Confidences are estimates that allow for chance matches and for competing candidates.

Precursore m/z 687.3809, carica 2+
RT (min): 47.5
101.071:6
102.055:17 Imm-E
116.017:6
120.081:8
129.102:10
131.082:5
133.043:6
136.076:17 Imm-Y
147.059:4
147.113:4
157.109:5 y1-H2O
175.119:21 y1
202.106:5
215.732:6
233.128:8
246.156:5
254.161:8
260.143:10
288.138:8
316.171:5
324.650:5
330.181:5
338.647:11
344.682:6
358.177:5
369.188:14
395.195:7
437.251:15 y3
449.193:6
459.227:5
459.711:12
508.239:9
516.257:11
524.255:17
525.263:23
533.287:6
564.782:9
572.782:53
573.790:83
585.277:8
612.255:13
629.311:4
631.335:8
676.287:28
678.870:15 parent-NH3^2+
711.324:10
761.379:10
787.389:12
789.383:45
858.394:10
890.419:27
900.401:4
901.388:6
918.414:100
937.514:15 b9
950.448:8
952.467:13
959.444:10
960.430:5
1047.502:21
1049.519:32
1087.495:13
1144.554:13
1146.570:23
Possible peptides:
1. RVELAPGVDYVR (60%)
Observed mass: 1372.747 Da

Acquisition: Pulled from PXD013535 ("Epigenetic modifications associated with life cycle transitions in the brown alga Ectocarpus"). Sample source (organism): Ectocarpus siliculosus. Proteolytic enzyme: trypsin. Acquisition: HCD on Q Exactive HF-X.